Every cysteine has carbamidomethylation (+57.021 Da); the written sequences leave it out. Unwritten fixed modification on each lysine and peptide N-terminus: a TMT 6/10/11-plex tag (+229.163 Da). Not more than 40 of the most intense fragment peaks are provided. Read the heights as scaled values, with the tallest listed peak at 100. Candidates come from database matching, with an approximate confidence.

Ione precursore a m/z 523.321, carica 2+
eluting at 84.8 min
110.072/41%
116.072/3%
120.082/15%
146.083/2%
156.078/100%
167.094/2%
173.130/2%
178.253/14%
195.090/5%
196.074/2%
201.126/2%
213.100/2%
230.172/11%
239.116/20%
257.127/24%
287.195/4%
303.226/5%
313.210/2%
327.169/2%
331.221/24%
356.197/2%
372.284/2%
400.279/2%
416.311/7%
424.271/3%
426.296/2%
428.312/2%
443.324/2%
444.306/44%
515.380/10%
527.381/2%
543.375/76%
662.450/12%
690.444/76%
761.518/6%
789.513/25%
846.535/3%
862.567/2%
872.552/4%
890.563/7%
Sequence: TIVFVTH 99%
Molecular formula: C47[13C]4H81N10[15N]O12
Calculated monoisotopic mass: 1044.6171 Da
Intensity explained: 90%
Bond coverage: 6 of 6
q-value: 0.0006
Source protein: Quaternary amine transport ATP-binding protein (Dhaf_2804, B8FXA9)
Cleavage: one end was not made by the enzyme
Residues the ladder does not order: none
Peak annotations:
110.072  imm H
120.082  imm F
156.078  y1
173.130  internal VT-CO
201.126  internal VT
230.172  intact tag
239.116  y2-H2O
257.127  y2
303.226  a1
331.221  b1
356.197  y3
416.311  a2
426.296  b2-H2O
444.306  b2
515.380  a3
543.375  b3
662.450  a4
690.444  b4
761.518  a5
789.513  b5
862.567  a6
872.552  b6-H2O
890.563  b6

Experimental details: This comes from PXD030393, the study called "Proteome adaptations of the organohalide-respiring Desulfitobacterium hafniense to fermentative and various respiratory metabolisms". Sample source (organism): Desulfitobacterium hafniense DCB-2. Desulfitobacterium hafniense strain DCB-2 was grown in six conditions (pyruvate fermentation and five respiratory combinations of electron donors: pyruvate, lactate, H2; and acceptors: fumarate, the organohalide 3-chloro-4-hydroxyphenylacetate) to identify proteins linked to each energy metabolism. Triplicate cultures (18 samples) were split over two TMT10plex sets with a pooled bridge channel, each set fractionated into 12 OFF-Gel fractions. Conditions of this sample: strain: DCB-2; material: cells; extract: OFF-Gel peptide fraction; fraction: 10. Proteins were proteolysed with trypsin. Tandem mass spectra were obtained on Orbitrap Fusion Lumos by means of HCD fragmentation.